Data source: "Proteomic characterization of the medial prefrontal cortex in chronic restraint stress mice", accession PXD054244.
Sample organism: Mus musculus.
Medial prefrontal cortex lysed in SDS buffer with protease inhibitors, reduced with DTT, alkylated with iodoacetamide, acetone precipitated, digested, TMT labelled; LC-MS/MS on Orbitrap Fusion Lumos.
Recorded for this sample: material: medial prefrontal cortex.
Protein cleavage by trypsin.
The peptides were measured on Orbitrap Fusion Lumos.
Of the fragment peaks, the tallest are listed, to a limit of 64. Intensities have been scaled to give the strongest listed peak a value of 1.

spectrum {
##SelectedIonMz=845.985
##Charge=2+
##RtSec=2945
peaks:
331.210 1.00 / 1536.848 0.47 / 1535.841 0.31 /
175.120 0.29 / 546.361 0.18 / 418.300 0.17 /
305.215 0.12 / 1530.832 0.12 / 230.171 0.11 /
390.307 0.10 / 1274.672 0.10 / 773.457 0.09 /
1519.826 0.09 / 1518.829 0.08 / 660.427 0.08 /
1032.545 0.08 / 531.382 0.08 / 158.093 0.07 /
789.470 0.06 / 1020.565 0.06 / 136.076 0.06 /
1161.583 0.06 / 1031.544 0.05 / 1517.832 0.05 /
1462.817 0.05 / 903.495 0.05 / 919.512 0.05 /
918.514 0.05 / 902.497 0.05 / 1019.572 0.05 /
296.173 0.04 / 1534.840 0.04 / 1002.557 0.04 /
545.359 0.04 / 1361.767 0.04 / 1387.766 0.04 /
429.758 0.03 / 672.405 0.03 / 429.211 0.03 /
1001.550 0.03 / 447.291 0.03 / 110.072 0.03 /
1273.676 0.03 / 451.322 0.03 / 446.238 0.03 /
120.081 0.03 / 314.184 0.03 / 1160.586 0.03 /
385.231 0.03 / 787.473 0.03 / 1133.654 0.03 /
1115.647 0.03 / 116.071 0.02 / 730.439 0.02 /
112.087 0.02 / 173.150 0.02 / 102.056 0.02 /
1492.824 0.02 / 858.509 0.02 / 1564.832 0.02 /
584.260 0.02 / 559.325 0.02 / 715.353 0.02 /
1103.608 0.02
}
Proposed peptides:
#1 [+304.2071]-LLEEETLIDGVR	confident
Chemical formula: C68[13C]7H128N16[15N]2O25
Calculated mass: 1689.9474 Da
Share of listed intensity explained: 52%
From protein: Cholesterol 24-hydroxylase (Cyp46a1, Q9WVK8)
Organism: Mus musculus
Precursor neutral mass: 1689.955 Da
Peaks accounted for:
175.120 → y1
331.210 → y3
446.238 → y4
559.325 → y5
672.405 → y6
773.457 → y7
902.497 → y8
1031.544 → y9
1160.586 → y10
1273.676 → y11
418.300 → b1
531.382 → b2
660.427 → b3
789.470 → b4
918.514 → b5
1019.572 → b6
158.093 → y1-NH3
314.184 → y3-NH3
429.211 → y4-NH3
1001.550 → b6-H2O
390.307 → a1
102.056 → immonium E
112.087 → immonium R-NH3
305.215 → whole tag
903.495 → y8 13C
919.512 → b5 13C
1002.557 → b6-H2O 13C